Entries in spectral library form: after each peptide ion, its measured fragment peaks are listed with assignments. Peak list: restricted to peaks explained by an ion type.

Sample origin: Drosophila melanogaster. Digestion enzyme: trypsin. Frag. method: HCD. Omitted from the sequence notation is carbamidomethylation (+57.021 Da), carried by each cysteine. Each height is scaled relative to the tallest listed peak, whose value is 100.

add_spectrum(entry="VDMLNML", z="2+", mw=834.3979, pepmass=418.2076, peakList={104.054: (100, "Imm-M"), 132.103: (48, "y1"), 346.145: (44, "b3"), 215.103: (16, "b2"), 459.228: (11, "b4"), 187.108: (11, "a2"), 263.142: (10, "y2"), 359.176: (10, "y3-H2O"), 573.272: (9, "b5")})
Certainty: 0.95

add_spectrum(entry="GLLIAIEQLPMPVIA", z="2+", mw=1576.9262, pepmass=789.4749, peakList={284.198: (100, "b3"), 197.129: (75, "internal PV"), 203.140: (66, "y2"), 399.262: (56, "y4"), 169.134: (53, "internal PV-CO"), 468.320: (51, "b5"), 951.591: (40, "b9"), 838.507: (37, "b8"), 310.214: (33, "internal PVI"), 425.223: (28, "internal PMPV"), 397.282: (26, "b4"), 627.356: (26, "y6"), 171.113: (25, "b2"), 538.309: (21, "internal PMPVI"), 581.404: (20, "b6"), 440.324: (19, "a5"), 229.101: (15, "internal PM"), 242.151: (14, "internal QL"), 1179.682: (12, "b11"), 710.448: (12, "b7"), 143.118: (11, "a2"), 227.176: (11, "internal LL"), 371.194: (10, "internal IEQ"), 369.287: (10, "a4"), 199.181: (9, "internal LL-CO")})
Certainty: 0.99

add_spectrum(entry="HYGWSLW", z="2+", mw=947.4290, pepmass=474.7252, peakList={205.098: (100, "y1"), 301.130: (63, "b2"), 159.092: (51, "Imm-W"), 613.254: (40, "b5-H2O"), 110.072: (36, "Imm-H"), 716.355: (26, "a6"), 136.076: (25, "Imm-Y"), 631.267: (21, "b5"), 744.349: (17, "b6"), 726.344: (17, "b6-H2O"), 358.152: (14, "b3")})
Certainty: 0.95